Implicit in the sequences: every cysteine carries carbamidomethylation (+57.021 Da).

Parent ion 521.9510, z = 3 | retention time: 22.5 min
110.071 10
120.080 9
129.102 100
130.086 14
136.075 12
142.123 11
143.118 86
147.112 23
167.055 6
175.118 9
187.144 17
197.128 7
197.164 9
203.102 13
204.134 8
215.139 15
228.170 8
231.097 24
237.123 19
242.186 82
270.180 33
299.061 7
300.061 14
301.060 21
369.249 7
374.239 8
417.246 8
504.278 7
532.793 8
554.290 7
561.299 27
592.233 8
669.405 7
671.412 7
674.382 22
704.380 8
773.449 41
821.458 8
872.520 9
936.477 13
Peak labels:
m/z 129.102: a1
m/z 242.186: y2-H2O
m/z 147.112: y1
m/z 130.086: y1-NH3
m/z 936.477: y8
m/z 120.080: F immonium
m/z 532.793: y9(2+)
m/z 374.239: y3
m/z 704.380: y12(2+)
m/z 821.458: y7
Best match: [Carbamyl]-ITEIKDGDFKNLK - 98%
Mass error: +0.5 ppm; Intensity explained: 36%; Source protein: Decorin (DCN, P07585); Residues: 93-105; Species: Homo sapiens; Order taken from the database: T2-I4, G7-K10, N11-L12

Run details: Origin (species): Homo sapiens. Conditions of this sample: material: lung tissue; clinical group: adjacent non-tumor lung; method: label-free LC-MS/MS, Q Exactive, basic reversed-phase fractionation; fraction: bRPLC fraction 01. enzyme=trypsin. Fragmentation method: HCD.